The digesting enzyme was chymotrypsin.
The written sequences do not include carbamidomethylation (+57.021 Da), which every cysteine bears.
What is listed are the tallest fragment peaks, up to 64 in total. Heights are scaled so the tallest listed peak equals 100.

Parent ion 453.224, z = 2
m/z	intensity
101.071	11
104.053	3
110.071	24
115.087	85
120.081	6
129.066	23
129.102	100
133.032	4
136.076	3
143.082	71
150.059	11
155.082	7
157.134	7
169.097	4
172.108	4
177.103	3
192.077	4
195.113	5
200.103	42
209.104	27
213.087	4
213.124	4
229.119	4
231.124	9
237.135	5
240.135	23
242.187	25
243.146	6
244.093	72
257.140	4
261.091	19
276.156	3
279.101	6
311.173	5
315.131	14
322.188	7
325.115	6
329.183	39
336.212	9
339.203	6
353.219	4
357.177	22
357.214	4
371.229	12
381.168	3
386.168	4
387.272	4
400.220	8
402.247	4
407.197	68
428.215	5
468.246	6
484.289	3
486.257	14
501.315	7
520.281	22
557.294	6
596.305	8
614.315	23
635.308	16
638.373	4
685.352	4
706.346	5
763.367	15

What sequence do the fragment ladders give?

For the precursor at m/z 453.224 in charge state 2+, the neutral mass is 904.433 Da.

In the y series, reading runs from the C-terminus and begins at water plus a proton (19.018):
y1 150.059: +131.041 = M
y2 279.101: +129.042 = E
y3 407.197: +128.096 = K
y4 520.281: +113.084 = L/I
y5 635.308: +115.027 = D
y6 706.346: +71.038 = A
y7 763.367: +57.021 = G
What remains between the final y ion and the whole peptide (MH+)? 142.07 = maybe A + A

The b ions, taken from the N-terminus, build up from a proton (1.007):
b2 143.082: +142.075 = maybe A + A
b3 200.103: +57.021 = G
b ion 386.168: +186.065 = perhaps W, or A + D, or E + G (order unknown)

What the steps support is [gap 142.075]GADLKEM; they leave the rest open. L stands for leucine or isoleucine, which have the same mass.

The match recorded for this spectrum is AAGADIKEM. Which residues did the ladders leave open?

AA weighs 142.074, for the gap of 142.075.
Whole peptide: calculated 904.432 Da, measured 904.433.

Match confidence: 0.99
Ions assigned: {"104.053": "immonium M", "115.087": "a2", "143.082": "b2", "150.059": "y1", "172.108": "a3", "200.103": "b3", "244.093": "internal GAD", "261.091": "y2-H2O", "279.101": "y2", "315.131": "internal AGAD", "353.219": "internal IKE-H2O", "357.177": "internal GADI", "357.214": "internal DIK", "371.229": "internal IKE", "386.168": "b5", "407.197": "y3", "486.257": "internal DIKE", "520.281": "y4", "635.308": "y5", "706.346": "y6", "763.367": "y7"}